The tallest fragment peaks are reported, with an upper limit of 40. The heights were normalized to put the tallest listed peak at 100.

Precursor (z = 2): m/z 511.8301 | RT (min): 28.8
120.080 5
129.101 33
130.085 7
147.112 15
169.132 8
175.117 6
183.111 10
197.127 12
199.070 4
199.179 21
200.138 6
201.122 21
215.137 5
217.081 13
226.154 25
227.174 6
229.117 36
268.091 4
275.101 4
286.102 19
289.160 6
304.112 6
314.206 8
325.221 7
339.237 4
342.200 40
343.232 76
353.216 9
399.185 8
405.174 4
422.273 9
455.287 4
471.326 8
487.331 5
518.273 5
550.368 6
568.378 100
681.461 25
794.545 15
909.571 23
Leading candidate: LDIIPKPVK
Confidence: very strong, 99%
PTMs: none | Formula: C49H87N11O12 | Error: -7.7 ppm | Bonds covered: 7 of 8 | From protein: beta-N-acetylhexosaminidase (Fjoh_4808, A5FAG5) | Taxon: Flavobacterium johnsoniae | Observed mass: 1021.646 Da | Order not shown by the fragments: P7-V8
Annotation: y5 568.378, y3 343.232, b3 342.200, b2 229.117, y1-H2O 129.101, y6 681.461, internal-PK 226.154, y8 909.571, a2 201.122, internal-II-CO 199.179, y1 147.112, y7 794.545, internal-PV 197.127, internal-PKPV 422.273, a3 314.206, y4 471.326, internal-PV-CO 169.132, y1-NH3 130.085, y3-H2O 325.221, internal-II 227.174, b4 455.287, internal-IPK 339.237

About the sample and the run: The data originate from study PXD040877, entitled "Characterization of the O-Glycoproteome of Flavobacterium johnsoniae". Source organism: Flavobacterium johnsoniae UW101. Conditions of this sample: strain: UW101; material: soluble fraction; extract: SDS-PAGE gel bands, trypsin digest. Digestion enzyme: trypsin. Measured on Orbitrap Fusion Lumos.